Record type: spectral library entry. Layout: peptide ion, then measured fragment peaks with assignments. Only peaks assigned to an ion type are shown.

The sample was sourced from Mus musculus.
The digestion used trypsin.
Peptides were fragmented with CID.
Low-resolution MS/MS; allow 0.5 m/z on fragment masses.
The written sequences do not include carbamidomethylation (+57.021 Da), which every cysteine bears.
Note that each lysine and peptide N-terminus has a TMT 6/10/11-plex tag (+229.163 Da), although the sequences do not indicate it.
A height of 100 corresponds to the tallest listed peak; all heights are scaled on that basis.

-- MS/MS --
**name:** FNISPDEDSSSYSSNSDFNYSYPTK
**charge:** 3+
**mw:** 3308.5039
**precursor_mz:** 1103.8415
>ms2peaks
491.18|3.5 "b2"
574.21|80.6 "y3"
575.15|27.2 "y3+i"
604.14|11.6 "b3"
605.17|3.8 "b3+i"
691.26|15.8 "b4"
692.24|5.9 "b4+i"
737.19|15.9 "y4"
738.10|4.4 "y4+i"
824.23|18.5 "y5"
825.17|7.5 "y5+i"
869.71|5.9 "y13^2"
951.24|4.2 "y14^2"
987.32|6.2 "y6"
988.17|3.6 "y6+i"
1032.20|5.0 "b7"
1082.02|3.3 "y17^2"
1147.23|4.3 "b8"
1234.71|9.1 "b20-H2O^2 or b20-NH3^2"
1243.62|54.5 "b20^2"
1278.02|8.5 "b21-H2O^2"
1310.07|5.3 "y21^2"
1321.45|3.3 "b10"
1360.05|100.0 "b22-H2O^2 or b22-NH3^2"
1363.45|3.4 "y9"
1368.93|27.0 "b22^2"
1571.54|8.4 "b12"
1572.39|9.6 "b12+i"
1658.53|2.8 "b13"
1745.62|3.0 "b14"
Match confidence: confident, 99%